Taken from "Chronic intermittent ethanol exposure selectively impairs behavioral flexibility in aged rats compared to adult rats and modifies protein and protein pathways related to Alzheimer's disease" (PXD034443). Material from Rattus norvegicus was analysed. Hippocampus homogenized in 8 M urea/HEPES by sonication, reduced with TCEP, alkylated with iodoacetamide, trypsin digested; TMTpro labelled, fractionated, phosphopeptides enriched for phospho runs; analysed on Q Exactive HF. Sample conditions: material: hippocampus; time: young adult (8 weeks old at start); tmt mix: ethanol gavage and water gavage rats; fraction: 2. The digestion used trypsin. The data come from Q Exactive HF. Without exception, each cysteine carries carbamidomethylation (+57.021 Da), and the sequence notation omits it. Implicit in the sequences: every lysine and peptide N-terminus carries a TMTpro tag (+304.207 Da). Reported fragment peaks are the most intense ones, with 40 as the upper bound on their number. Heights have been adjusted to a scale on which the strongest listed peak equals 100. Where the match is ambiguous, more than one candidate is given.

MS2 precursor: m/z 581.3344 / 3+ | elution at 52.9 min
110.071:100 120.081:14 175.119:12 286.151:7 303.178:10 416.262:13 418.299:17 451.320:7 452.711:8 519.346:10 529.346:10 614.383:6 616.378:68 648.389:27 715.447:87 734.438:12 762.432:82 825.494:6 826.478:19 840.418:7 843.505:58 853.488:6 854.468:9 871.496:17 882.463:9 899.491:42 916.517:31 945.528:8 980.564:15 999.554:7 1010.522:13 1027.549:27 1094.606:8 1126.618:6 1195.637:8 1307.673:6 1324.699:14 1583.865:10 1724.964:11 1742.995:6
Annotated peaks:
ion	m/z
y1 +R	175.12
y3 +AG	303.18
y4 +I	416.26
y5 +I	529.35
y6 +S	616.38
y7 +V	715.45
y8 +Q	843.51
y9 +H	980.56
y10 +N	1094.61
y12 +TE	1324.70
b1 +I	418.30
b2 +T	519.35
b3 +E	648.39
b4 +N	762.43
b5 +H	899.49
b6 +Q	1027.55
b7 +V	1126.62
y3-NH3	286.15
y8-H2O	825.49
y8-NH3	826.48
y12-NH3	1307.67
b5-NH3	882.46
b6-NH3	1010.52
b8-H2O	1195.64
a4	734.44
a6	999.55
parent^2	871.50
immonium H	110.07
Sequence: ITENHQVSIIAGR (confidence 99%)
PTMs: only the fixed ones | Chemical formula: C69[13C]7H129N21[15N]2O23 | Explained intensity: 85% | Measured neutral mass: 1740.981 Da | Order taken from the database: A11-G12